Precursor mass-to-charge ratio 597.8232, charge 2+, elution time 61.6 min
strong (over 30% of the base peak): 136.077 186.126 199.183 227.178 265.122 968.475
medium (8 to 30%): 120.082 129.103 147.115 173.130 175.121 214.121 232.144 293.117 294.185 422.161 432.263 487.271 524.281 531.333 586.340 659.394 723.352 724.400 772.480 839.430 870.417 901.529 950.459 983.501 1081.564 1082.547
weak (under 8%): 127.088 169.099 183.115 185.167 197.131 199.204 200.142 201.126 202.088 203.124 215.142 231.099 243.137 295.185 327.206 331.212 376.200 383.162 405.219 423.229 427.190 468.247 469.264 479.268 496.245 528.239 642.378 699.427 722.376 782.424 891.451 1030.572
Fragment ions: 147.115 is y1 +K; 294.185 is y2 +F; 423.229 is y3 +E; 524.281 is y4 +T; 724.400 is y6 +SL; 839.430 is y7 +D; 968.475 is y8 +E; 1081.564 is y9 +L; 227.178 is b2 +LL; 129.103 is y1-H2O; 405.219 is y3-H2O; 950.459 is y8-H2O; 199.183 is a2; 120.082 is immonium F
Rank 1: LLEDSLTEFK
Confidence: very strong
Other possibilities: none close
Chemical formula: C54H87N11O19
Calculated monoisotopic mass: 1193.6180 Da
Precursor error: +11.6 ppm
Measured neutral mass: 1193.632 Da
Residues the ladder does not order: S5-L6
Probably co-isolated: NVLFEDFQGK (2+, m/z 598.81): 214.121 is b2; 327.206 is b3; 479.268 is y4; 870.417 is y7; 983.501 is y8

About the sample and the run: Enzyme used for proteolysis: trypsin. Spectra were acquired by HCD fragmentation; the instrument was Orbitrap Fusion.